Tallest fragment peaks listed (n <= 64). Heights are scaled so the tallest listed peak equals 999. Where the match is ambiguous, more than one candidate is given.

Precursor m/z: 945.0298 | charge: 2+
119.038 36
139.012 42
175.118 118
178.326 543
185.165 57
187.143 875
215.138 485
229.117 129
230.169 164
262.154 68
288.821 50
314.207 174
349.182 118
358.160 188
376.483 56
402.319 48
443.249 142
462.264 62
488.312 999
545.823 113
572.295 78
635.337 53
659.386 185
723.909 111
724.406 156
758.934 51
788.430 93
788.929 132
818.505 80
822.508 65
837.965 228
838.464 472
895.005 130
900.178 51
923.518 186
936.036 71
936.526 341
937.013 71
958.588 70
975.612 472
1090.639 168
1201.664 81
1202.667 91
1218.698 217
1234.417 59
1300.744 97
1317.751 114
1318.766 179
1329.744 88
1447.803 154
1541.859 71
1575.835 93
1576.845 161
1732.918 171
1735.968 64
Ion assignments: 175.118 y1 | 262.154 y2 | 349.182 y3 | 462.264 y4 | 975.612 y7 | 488.312 y7²⁺ | 1090.639 y8 | 545.823 y8²⁺ | 1218.698 y9 | 659.386 y10²⁺ | 723.909 y11²⁺ | 1575.835 y12 | 788.430 y12²⁺ | 837.965 y13²⁺ | 215.138 b2 | 314.207 b3 | 443.249 b4 | 572.295 b5 | 958.588 y7-NH3 | 1201.664 y9-NH3 | 1300.744 y10-NH3 | 187.143 a2 | 229.117 int. VE | 358.160 int. VEE | 230.169 cleaved tag | 724.406 y11²⁺ iso1 | 788.929 y12²⁺ iso1 | 1202.667 y9-NH3 iso1 | 1576.845 y12 iso1
Sequences that fit:
- TIVEEVQDGK(tmt)VISSR	very strong
Mass error: -1.0 ppm
Explained intensity: 65%
Backbone bonds with an ion: 11 of 14
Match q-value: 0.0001
Protein match: Keratin, type I cytoskeletal 17 (KRT17, Q04695)
Location: 410-424
Organism: Homo sapiens
Precursor neutral mass: 1888.045 Da
Stretches of unproven order: T1-I2, G9-V11

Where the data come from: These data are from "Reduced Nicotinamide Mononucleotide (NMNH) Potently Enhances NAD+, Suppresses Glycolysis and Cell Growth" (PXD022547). organism=Homo sapiens. Sample details: material: cultured cells. The proteins had been digested by trypsin. Instrument: Orbitrap Fusion Lumos, HCD.